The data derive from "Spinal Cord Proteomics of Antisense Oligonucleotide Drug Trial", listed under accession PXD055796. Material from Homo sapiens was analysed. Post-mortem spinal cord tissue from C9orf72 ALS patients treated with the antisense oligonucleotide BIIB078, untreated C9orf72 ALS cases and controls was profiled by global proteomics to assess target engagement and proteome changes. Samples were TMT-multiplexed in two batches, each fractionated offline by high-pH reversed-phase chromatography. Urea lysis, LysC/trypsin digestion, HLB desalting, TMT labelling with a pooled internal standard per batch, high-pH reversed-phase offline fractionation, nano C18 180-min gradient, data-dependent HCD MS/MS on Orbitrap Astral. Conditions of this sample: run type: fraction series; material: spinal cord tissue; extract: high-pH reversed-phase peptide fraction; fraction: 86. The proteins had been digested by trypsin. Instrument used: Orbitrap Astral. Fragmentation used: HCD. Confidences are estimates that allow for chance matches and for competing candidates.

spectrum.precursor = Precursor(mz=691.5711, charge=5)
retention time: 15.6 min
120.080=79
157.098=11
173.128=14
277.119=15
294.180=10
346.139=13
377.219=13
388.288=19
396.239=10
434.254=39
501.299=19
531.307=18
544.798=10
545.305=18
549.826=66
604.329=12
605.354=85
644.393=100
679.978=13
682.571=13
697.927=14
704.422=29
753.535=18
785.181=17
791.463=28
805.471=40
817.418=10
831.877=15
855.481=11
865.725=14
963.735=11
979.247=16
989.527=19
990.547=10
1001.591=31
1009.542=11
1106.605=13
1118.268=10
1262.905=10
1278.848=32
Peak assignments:
ion	m/z
Imm-F	120.080
int(FE)	277.119
int(PPV)	294.180
b1	434.254
y7++	501.299
b2	531.307
y8++	549.826
y3	605.354
b3	644.393
y4	704.422
b4	791.463
y5	805.471
b6-H2O	989.527
y7	1001.591
b7	1106.605
Call: (+304.21)-EPLFESVTSLDSFGNLEVSPPVTVN(-17.03)GK(+304.21) (40%)